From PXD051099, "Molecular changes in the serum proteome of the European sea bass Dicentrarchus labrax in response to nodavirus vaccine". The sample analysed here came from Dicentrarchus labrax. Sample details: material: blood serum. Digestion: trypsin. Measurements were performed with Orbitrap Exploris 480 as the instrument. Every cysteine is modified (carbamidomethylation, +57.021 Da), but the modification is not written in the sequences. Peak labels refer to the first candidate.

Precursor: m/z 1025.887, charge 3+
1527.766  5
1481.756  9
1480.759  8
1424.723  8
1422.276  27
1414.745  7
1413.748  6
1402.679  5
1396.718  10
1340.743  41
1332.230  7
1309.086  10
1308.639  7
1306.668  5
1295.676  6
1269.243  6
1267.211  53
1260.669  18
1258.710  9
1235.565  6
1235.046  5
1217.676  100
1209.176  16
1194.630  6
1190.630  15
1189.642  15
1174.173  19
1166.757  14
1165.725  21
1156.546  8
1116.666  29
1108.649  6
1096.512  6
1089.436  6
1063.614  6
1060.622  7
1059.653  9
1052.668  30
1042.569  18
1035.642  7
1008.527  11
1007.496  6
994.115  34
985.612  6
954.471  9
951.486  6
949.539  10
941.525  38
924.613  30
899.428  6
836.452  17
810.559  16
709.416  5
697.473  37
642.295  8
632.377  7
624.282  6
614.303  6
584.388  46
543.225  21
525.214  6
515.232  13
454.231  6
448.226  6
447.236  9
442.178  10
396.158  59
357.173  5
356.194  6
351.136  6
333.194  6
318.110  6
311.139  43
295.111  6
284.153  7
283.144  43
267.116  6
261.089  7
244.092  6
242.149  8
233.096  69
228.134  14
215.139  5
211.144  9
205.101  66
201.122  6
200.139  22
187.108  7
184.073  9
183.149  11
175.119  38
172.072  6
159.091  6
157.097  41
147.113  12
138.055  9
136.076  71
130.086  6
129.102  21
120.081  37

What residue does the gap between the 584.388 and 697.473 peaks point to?
The residue matching the gap of 113.085 is leucine or isoleucine (L/I), residue mass 113.084.

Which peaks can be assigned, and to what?
y21++ 1217.676, immonium Y 136.076, b2 233.096, a2 205.101, b3 396.158, y22++ 1267.211, y5 584.388, y23++ 1340.743, y1 175.119, y6 697.473, immonium F 120.081, y17++ 994.115, y9 1052.668, y8 924.613, y19++ 1116.666, y24++ 1422.276, y3-NH3++ 200.139, b4 543.225, y10 1165.725, y20++ 1174.173, y7 810.559, y21-NH3++ 1209.176, internal-NI 228.134, a4 515.232, internal-PL-CO 183.149, y22-NH3++ 1258.710, internal-PL 211.144, y18++ 1059.653, b5 642.295, internal-LQ 242.149, y23-NH3++ 1332.230, y9-NH3 1035.642, internal-VS 187.108, internal-MY 295.111, y24-NH3++ 1413.748, a5 614.303, b5-H2O 624.282, internal-LQN 356.194, internal-MY-CO 267.116, b15++ 899.428, b4-H2O 525.214, internal-NE 244.092, y17-NH3++ 985.612, b9 1089.436

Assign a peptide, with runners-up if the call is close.
TMYFVSDNMPLRVNEILQNILPALKR (99%)
Probable co-eluting peptide: FYMEGYAFTPGNLLNWK (2+), giving y1 147.113, b2 311.139, y2 333.194, b3 442.178, y3 447.236, y8 941.525, y9 1042.569, y10 1189.642, y11 1260.669, y13 1480.759